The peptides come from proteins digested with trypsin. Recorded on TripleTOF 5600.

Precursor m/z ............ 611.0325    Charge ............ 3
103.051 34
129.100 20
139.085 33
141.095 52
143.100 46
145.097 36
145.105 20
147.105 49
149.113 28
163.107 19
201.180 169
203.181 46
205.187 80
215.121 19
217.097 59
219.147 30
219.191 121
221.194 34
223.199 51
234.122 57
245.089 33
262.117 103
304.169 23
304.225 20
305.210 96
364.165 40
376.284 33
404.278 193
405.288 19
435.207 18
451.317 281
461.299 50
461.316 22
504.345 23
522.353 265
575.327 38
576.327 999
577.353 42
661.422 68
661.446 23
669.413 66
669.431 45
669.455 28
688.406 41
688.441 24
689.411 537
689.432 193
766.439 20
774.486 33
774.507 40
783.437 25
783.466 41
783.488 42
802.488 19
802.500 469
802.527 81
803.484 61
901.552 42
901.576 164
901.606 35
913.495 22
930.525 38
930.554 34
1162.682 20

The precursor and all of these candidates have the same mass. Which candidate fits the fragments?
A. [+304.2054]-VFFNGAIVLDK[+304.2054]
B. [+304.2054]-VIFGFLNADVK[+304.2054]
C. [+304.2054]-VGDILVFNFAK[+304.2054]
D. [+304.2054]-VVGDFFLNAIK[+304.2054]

Candidate C. Per candidate, the matched b and y ions number 2 for A, 2 for B, 12 for C and 2 for D.

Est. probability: 0.99
Peak assignments:
int(FN-28): 234.122
int(FN): 262.117
intact tag: 305.210
a1: 376.284
b1: 404.278
y1: 451.317
b2: 461.299
y2-18: 504.345
y2: 522.353
b3: 576.327
y3: 669.431
b4: 689.411
y4-17: 766.439
y4: 783.466
b5: 802.500
b6: 901.576
y5-17: 913.495
y5: 930.525
b8: 1162.682